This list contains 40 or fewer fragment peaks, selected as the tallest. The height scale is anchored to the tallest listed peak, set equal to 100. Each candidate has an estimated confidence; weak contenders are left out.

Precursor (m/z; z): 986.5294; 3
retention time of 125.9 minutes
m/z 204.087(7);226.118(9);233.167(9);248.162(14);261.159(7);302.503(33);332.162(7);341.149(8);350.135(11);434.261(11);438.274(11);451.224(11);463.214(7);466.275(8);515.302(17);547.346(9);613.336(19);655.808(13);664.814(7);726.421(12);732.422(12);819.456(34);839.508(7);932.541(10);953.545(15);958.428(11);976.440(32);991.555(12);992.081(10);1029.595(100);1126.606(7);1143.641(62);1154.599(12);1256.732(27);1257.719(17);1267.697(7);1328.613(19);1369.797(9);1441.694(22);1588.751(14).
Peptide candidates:
1. YSVTGPGADQPPTGIFIINPISGQLSVTK [99%]
Mods: none; Theoretical neutral mass: 2956.5546 Da; Precursor mass error: +4.0 ppm; Intensity explained: 74%; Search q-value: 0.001; Protein: Cadherin-2 (CDH2, P19022); Protein positions: 195-223; Taxon: Homo sapiens
Peaks accounted for:
ion	m/z
int QP	226.12
int IF-CO	233.17
y2	248.16
int IF	261.16
b3-H2O	332.16
int DQP	341.15
y4	434.26
int IINP	438.27
b4	451.22
y10²⁺	515.30
y5	547.35
int PPTGIF	613.34
y7	732.42
y8	819.46
y9	932.54
b10-H2O	958.43
b10	976.44
y10	1029.60
y11-NH3	1126.61
y11	1143.64
y12	1256.73
b14	1328.61
y13	1369.80
b15	1441.69
b16	1588.75

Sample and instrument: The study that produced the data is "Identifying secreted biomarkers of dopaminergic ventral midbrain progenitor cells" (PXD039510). The sample material stems from Homo sapiens. Sample details: method: label-free LC-MS/MS, Q Exactive HF-X. The digestion used trypsin. Fragmentation: HCD.